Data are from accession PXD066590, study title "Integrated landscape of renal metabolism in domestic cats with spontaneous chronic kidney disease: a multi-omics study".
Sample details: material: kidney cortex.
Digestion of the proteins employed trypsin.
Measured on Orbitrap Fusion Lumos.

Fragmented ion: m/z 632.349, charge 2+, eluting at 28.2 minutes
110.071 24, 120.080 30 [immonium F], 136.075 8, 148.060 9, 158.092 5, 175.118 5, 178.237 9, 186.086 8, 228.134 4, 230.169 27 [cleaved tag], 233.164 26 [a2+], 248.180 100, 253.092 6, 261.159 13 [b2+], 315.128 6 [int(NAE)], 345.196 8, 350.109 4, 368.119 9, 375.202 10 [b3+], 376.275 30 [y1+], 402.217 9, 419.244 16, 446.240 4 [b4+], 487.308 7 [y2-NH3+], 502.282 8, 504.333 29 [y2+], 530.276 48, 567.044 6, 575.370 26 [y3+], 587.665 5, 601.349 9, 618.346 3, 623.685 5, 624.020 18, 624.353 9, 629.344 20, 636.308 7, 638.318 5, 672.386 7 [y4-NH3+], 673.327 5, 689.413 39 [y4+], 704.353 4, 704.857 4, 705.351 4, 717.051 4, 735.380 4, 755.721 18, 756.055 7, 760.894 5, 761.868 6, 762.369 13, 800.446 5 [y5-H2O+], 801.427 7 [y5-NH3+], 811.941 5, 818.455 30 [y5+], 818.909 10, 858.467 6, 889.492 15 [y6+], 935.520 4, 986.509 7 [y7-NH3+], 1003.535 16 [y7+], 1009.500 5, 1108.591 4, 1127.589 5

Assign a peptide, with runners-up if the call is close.
FLNAENAQK[TMT6plex], probability 99%

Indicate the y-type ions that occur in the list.
y1, y2, y3, y4, y5, y6 and y7.

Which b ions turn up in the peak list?
b2, b3 and b4.